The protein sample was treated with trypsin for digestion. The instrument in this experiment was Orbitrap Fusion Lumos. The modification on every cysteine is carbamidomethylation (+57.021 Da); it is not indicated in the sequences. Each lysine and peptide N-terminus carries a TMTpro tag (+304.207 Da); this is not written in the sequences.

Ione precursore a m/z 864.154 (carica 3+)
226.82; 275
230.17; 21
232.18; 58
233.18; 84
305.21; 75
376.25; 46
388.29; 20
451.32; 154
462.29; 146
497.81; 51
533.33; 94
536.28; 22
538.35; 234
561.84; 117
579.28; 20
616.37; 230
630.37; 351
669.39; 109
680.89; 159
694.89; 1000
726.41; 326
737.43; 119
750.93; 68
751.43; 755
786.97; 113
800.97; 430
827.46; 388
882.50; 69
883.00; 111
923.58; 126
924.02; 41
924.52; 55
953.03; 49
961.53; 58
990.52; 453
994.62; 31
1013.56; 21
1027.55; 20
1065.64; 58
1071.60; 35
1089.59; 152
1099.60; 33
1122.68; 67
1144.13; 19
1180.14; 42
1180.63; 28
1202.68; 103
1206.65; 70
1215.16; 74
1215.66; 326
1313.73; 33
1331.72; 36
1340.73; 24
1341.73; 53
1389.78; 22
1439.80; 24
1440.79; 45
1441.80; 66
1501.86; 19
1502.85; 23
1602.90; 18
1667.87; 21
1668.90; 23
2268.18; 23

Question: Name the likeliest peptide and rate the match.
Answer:
* AKDAAGHELVYTGMSK, very strong, 99%

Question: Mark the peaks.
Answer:
* 305.21 = intact tag
* 376.25 = b_1
* 451.32 = y_1
* 462.29 = b_3^2
* 497.81 = b_4^2
* 533.33 = b_5^2
* 538.35 = y_2
* 561.84 = b_6^2
* 630.37 = b_7^2
* 669.39 = y_3
* 694.89 = b_8^2
* 726.41 = y_4
* 751.43 = b_9^2
* 800.97 = b_10^2
* 827.46 = y_5
* 882.50 = b_11^2
* 883.00 = b_11^2+i
* 923.58 = b_3
* 924.02 = b_12-H2O^2
* 924.52 = b_12-H2O^2+i
* 961.53 = b_13^2
* 990.52 = y_6
* 994.62 = b_4
* 1065.64 = b_5
* 1089.59 = y_7
* 1099.60 = y_15-NH3^2
* 1122.68 = b_6
* 1202.68 = y_8
* 1331.72 = y_9
* 1501.86 = b_9
* 1667.87 = y_13

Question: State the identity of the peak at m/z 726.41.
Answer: Ion: y_4. m/z: 726.41. Corresponds to the last 4 residues (GMSK), charge 1+.